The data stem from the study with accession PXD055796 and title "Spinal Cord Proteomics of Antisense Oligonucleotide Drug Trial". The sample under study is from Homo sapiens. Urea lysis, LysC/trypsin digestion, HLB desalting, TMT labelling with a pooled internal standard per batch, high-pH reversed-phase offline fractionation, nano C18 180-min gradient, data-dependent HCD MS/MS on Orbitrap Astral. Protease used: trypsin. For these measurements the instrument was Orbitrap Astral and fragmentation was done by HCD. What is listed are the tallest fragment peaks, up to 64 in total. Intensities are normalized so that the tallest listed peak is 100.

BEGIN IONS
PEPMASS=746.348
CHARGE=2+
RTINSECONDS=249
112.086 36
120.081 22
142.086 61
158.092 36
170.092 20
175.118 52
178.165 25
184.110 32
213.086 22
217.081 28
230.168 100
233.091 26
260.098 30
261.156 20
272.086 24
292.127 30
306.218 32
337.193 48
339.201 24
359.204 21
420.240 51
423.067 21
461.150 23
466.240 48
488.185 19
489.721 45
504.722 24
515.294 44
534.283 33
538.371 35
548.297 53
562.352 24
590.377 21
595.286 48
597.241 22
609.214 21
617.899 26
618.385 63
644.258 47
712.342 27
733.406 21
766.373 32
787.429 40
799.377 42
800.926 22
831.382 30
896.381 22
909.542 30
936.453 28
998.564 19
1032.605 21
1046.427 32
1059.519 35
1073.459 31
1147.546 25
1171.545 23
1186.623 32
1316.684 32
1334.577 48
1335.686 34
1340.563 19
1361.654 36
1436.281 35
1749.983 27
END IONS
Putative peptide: [TMTpro]-DQMSMEGFSR 0.99
Mods: a TMTpro tag on the N-terminus
Formula: C55[13C]7H99N15[15N]2O21S2
Share of listed intensity explained: 18%
Cleavages seen: 6 of 9
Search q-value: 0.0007
Organism: Homo sapiens
Precursor neutral mass: 1490.681 Da
Fragment assignments:
548.297,b2+
175.118,y1+
420.240,b1+
595.286,y5+
466.240,y4+
158.092,y1-NH3+
112.086,imm(R-NH3)
766.373,b4+
120.081,imm(F)